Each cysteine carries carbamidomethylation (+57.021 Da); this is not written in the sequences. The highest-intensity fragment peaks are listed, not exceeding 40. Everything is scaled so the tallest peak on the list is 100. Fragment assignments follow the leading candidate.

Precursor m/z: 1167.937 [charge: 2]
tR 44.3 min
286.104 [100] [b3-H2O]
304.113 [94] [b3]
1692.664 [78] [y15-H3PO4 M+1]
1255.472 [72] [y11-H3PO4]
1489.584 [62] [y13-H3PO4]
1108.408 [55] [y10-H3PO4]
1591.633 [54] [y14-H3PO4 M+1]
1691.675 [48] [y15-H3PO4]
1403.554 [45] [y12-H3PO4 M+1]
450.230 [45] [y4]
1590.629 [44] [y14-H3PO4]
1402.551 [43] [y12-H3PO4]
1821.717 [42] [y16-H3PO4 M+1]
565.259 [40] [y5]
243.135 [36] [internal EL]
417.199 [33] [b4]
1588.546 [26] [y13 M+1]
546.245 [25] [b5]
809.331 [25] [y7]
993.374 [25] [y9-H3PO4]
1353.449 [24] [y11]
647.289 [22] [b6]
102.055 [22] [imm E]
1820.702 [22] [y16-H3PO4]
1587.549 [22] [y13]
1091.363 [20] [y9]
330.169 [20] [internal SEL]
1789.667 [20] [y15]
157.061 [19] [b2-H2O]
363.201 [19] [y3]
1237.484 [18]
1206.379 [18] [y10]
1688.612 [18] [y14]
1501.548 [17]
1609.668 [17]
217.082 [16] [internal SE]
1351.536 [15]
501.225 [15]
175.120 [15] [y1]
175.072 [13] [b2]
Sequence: SSELETTSFFDS[Phospho]DEDDSTSR (0.99)
PTMs: phosphorylation on S12; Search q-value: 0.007; Protein: Segment polarity protein dishevelled homolog DVL-3 (DVL3, Q92997); Residues: 181-200; Measured neutral mass: 2333.859 Da; Peptide ends: one end was not made by the enzyme; Order not shown by the fragments: S8-F9, S12-D13, E14-D15, T18-S19

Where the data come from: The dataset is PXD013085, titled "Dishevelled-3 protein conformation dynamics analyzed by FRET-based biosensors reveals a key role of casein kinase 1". Species of origin: Homo sapiens. Recorded for this sample: strain: HEK293; material: immunoprecipitated FLAG-DVL3 gel band from cells; genotype: FLAG-DVL3 overexpression; extract: TiO2 phosphopeptide enrichment; method: nanoLC-MS/MS DDA HCD, 65 min gradient. For digestion, trypsin was used. For these spectra the fragmentation method was HCD.